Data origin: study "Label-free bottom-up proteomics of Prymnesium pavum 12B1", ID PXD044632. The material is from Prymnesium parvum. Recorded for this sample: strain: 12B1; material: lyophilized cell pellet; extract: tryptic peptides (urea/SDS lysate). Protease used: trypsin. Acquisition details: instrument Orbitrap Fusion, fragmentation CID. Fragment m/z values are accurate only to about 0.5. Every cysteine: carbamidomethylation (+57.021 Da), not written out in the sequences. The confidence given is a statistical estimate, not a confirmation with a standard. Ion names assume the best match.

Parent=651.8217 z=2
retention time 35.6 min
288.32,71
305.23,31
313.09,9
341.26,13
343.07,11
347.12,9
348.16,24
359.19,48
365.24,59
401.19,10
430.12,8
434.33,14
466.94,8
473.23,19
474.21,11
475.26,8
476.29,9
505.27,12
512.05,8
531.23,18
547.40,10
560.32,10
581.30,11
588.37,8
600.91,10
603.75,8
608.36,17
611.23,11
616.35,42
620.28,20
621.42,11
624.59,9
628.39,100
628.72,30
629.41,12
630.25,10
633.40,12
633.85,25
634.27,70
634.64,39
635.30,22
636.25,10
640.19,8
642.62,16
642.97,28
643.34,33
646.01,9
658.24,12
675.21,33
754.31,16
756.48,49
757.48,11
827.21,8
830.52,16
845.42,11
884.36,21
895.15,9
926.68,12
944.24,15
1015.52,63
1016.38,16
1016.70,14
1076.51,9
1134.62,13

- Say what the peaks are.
  341.26 (y3-H2O); 359.19 (y3); 401.19 (b4-H2O); 430.12 (y4); 531.23 (y5); 547.40 (b5); 616.35 (y11²⁺); 628.39 (y6); 642.97 (precursor-H2O²⁺); 658.24 (b6-NH3); 675.21 (b6); 754.31 (b7-H2O); 756.48 (y7); 757.48 (y7 isotope); 884.36 (y8); 1134.62 (y10)

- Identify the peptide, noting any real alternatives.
  APSYQQPTAPSR (0.99)